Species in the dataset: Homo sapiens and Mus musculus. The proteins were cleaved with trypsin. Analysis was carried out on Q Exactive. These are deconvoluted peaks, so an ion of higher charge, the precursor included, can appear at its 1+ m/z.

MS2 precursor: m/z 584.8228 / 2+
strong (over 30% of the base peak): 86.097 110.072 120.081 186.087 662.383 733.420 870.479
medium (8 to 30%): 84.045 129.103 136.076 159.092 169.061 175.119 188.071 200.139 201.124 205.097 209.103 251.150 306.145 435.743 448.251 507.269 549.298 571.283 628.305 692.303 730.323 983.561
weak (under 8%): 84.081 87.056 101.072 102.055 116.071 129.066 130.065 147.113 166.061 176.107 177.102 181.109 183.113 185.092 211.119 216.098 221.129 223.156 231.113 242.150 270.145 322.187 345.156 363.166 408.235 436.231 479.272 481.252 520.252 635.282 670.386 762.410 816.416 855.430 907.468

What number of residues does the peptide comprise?
Number of residues: 11.

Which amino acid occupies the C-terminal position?
Arginine, symbol R.

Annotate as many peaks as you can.
175.119,y(1) +R
448.251,y(4) +SVS
549.298,y(5) +T
662.383,y(6) +L
733.420,y(7) +A
870.479,y(8) +H
435.743,y(8) 2+
983.561,y(9) +L
186.087,b(2) +GQ
436.231,b(4) +LH
507.269,b(5) +A
169.061,b(2)-NH3
408.235,a(4)
479.272,a(5)
181.109,HA-CO internal
209.103,HA internal
223.156,LH-CO internal
242.150,QL internal
251.150,LH internal
322.187,LHA internal
84.045,imm. Q-NH3
86.097,imm. L/I
101.072,imm. Q
110.072,imm. H

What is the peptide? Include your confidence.
GQLHALTSVSR (high, 99%)